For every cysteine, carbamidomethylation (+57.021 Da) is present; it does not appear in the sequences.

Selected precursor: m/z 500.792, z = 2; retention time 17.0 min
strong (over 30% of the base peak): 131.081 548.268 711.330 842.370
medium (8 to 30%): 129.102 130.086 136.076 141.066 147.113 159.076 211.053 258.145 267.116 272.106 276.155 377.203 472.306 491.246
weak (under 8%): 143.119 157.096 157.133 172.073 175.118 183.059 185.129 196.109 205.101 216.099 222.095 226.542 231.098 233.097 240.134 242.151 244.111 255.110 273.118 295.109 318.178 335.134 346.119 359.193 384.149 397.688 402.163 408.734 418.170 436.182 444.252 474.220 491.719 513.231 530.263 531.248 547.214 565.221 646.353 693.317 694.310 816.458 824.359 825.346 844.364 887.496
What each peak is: y1 +K (147.113); y3 +NG (318.178); y6 +AEK (646.353); y8 +GL (816.458); y8++ (408.734); y9 +A (887.496); y9++ (444.252); b2 +IA (185.129); b3 +G (242.151); y1-H2O (129.102); y1-NH3 (130.086); a2 (157.133)
Best candidate: IAGLAEKNGK
Certainty: 90%
Other possibilities: none found
Modifications: none
Intensity explained: 14%
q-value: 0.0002
Protein's organism: Fervidobacterium pennivorans
Neutral mass: 999.569 Da
Residues the ladder does not order: A5-K7, N8-G9

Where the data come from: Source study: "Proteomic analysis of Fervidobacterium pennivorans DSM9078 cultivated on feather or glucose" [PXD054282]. The biological source of the sample is Fervidobacterium pennivorans DSM 9078. Sample conditions: strain: DSM 9078; genome: CP003260. Proteins were cut into peptides with trypsin. Source instrument: Orbitrap Exploris 480.